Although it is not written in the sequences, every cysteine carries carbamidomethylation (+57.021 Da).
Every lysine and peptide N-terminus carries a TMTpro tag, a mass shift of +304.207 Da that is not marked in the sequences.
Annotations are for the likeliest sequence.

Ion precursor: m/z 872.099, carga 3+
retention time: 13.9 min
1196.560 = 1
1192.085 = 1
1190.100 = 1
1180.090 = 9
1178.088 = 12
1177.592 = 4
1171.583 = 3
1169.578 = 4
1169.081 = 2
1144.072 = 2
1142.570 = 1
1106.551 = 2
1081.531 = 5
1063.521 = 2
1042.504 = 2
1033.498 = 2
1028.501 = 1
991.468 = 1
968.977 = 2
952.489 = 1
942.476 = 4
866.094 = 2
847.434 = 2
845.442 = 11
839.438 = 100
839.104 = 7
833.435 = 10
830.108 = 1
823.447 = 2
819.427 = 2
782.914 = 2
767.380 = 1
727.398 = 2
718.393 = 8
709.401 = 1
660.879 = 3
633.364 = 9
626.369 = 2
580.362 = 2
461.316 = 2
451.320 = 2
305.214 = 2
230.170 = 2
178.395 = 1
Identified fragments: y1+ +K (451.320), y2+ +E (580.362), y3+ +E (709.401), y4+ +N (823.447), y5+ +E (952.489), y6+ +E (1081.531), y7+ +D (1196.560), y11++ (991.468), b1+ +R (461.316), b3+ +GD (633.364), b5+ +GE (819.427), b6++ +K (626.369), b8++ +S(ph)D (767.380), y6-H2O+ (1063.521), y11-H3PO4++ (942.476), y13-H3PO4++ (1028.501), b7-H3PO4++ (660.879), b8-H3PO4++ (718.393), b9-H3PO4++ (782.914), b10-H3PO4++ (847.434), b12-H3PO4++ (968.977), b13-H3PO4++ (1033.498), p-H3PO4+++ (839.438), p-H2O+++ (866.094), intact tag (305.214)
Peptide candidates:
- RGDGEKS(ph)DEENEEK, probability 99%
Chemical formula: C86[13C]21H176N23[15N]6O43P | Monoisotopic mass: 2613.2741 Da | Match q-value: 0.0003 | Protein match: DNA-directed RNA polymerase III subunit RPC7 (POLR3G, O15318) | Location: 151-164 | Observed mass: 2613.275 Da | Stretches of unproven order: G2-D3, G4-E5

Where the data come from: Taxon: Homo sapiens. Urea lysis, reduction/alkylation, LysC/trypsin digestion, TMTpro-18plex labelling, Fe-NTA phosphopeptide enrichment (mini-phos), StageTip desalting; nanoLC on Accucore C18 column, Orbitrap Fusion Lumos with FAIMSpro, high-resolution MS2. The sample: extract: phosphopeptide enrichment (Fe-NTA). Proteins were cut into peptides with trypsin. The spectra come from Orbitrap Fusion Lumos, and fragmentation was by HCD.